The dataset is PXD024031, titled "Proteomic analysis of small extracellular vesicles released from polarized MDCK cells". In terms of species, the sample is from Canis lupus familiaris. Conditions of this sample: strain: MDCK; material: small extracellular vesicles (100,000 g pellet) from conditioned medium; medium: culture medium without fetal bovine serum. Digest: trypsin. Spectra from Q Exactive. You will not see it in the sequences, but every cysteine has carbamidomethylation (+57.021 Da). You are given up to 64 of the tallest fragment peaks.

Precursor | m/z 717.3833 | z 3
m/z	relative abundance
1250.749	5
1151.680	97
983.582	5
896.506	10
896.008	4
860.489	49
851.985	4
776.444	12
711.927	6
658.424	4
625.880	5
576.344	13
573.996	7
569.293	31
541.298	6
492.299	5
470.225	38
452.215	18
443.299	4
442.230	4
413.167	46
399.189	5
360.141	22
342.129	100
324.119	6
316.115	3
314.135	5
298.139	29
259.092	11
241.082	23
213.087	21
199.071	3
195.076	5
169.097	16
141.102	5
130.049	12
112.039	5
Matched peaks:
130.05 b1
141.10 int AP-28
169.10 int AP
241.08 b2-18
259.09 b2
298.14 int PAE
342.13 b3-18
360.14 b3
399.19 int ETAP
413.17 b4-18
442.23 int EKSP
443.30 y4
470.23 int PAETA
492.30 y9(2+)
541.30 int PVEKS
569.29 int PAETAV
576.34 y11(2+)
625.88 y12(2+)
658.42 y6
711.93 y14(2+)
776.44 y15(2+)
851.99 y17-17(2+)
860.49 y17(2+)
896.01 y18(2+)
983.58 y9
1151.68 y11
1250.75 y12
Ranked matches: {"[+42.0106]-SETAPAETAVPAPVEKSPAKK": "firm, 99%"}
Mods: acetylation on the N-terminus
Molecular formula: C94H156N24O33
Calculated monoisotopic mass: 2149.1267 Da
Precursor error: +0.7 ppm
Matched intensity: 87%
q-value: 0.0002
From protein: H1.5 linker histone, cluster member (H1-5, A0A8C0P557)
Order not fixed by the main ion series: P5-A6, T8-A9, P11-A12, P13-E15, K16-S17, P18-K21